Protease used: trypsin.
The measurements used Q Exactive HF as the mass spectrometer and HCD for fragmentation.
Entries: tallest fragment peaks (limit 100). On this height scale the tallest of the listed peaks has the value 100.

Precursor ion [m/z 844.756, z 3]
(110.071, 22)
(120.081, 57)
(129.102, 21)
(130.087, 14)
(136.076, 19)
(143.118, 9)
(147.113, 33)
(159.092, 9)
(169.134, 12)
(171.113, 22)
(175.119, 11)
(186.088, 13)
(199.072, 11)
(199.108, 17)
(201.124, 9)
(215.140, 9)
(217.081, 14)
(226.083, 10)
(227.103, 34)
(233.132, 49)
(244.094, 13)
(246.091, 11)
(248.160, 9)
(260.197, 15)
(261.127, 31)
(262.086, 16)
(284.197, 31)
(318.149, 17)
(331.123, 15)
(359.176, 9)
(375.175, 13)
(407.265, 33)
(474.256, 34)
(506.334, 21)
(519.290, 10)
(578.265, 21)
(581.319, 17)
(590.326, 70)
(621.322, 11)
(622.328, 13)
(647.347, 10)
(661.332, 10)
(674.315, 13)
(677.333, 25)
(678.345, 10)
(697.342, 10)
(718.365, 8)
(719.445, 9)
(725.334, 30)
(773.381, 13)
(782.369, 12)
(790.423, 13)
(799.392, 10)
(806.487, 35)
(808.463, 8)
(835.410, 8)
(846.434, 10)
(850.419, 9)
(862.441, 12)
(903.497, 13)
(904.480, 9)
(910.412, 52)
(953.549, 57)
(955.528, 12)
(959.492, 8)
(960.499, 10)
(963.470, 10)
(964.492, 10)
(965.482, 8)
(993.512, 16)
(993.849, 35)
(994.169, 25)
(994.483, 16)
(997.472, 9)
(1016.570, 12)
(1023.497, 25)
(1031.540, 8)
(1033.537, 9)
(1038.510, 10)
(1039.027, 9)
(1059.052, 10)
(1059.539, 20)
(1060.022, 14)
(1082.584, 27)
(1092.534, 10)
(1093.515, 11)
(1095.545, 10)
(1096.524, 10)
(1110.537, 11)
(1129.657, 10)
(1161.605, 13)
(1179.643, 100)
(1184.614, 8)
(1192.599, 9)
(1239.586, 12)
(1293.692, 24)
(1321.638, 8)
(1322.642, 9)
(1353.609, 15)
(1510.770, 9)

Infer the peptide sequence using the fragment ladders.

The precursor appears at m/z 844.756 with charge 3+; its neutral mass is 2531.246 Da.

y series, read from the C-terminus, starting from water plus a proton (19.018):
y1 147.113: +128.095 = K
y2 260.197: +113.084 = L/I
y3 407.265: +147.068 = F
y4 506.334: +99.069 = V
y6 719.445: +213.111 = perhaps G + R, or N + V (order unknown)
y7 806.487: +87.042 = S
y8 953.549: +147.062 = F
y9 1082.584: +129.035 = E
y10 1179.643: +97.059 = P
y11 1293.692: +114.049 = N
Gap from the last y ion to MH+: 1238.56 = residues not identified by this step

b series, reading in from the N-terminus, initial value a proton (1.007):
b2 261.127: +260.120 = perhaps L/I + M(+15.99), or P + Y (order unknown)
b3 318.149: +57.022 = G
b5 578.265: +260.116 = perhaps L/I + M(+15.99), or P + Y (order unknown)
b6 725.334: +147.069 = F
b8 910.412: +185.078 = perhaps A + N, or G + Q (order unknown)
b9 1023.497: +113.085 = L/I
b10 1110.537: +87.040 = S
b11 1239.586: +129.049 = E
b12 1353.609: +114.023 = N

These steps get as far as [260.120 Da]G[260.116 Da]F[185.078 Da]LSENPEFS[213.111 Da]VFLK, leaving the gaps open. Read L as L or I.

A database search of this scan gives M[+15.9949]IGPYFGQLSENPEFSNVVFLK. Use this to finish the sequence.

260.120 = M[+15.9949]I (calculated 260.119)
260.116 = PY (calculated 260.116)
185.078 = GQ (calculated 185.080)
213.111 = NV (calculated 213.111)
The whole peptide comes to 2531.241 Da, against 2531.246 measured.

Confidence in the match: confident
Assignments: Imm-F 120.081; y1-H2O 129.102; y1-NH3 130.087; Imm-Y 136.076; internal IG-CO 143.118; y1 147.113; internal IG 171.113; internal GQ 186.088; internal SE-H2O 199.072; internal PE-CO 199.108; internal LS 201.124; internal SE 217.081; internal EN-H2O 226.083; internal PE 227.103; a2 233.132; internal EN 244.094; y2 260.197; b2 261.127; b3 318.149; internal SEN 331.123; y3 407.265; y4 506.334; b5 578.265; y10-H2O^2+ 581.319; y10^2+ 590.326; y11^2+ 647.347; b6-CH4SO 661.332; internal PEFSNV 674.315; a6 697.342; y6 719.445; b6 725.334; y7 806.487; b8 910.412; y8 953.549; b9 1023.497; y18^2+ 1059.539; y9 1082.584; b10-H2O 1092.534; b10-NH3 1093.515; b10 1110.537; y10 1179.643; y21-NH3^2+ 1184.614; b11 1239.586; y11 1293.692; b12 1353.609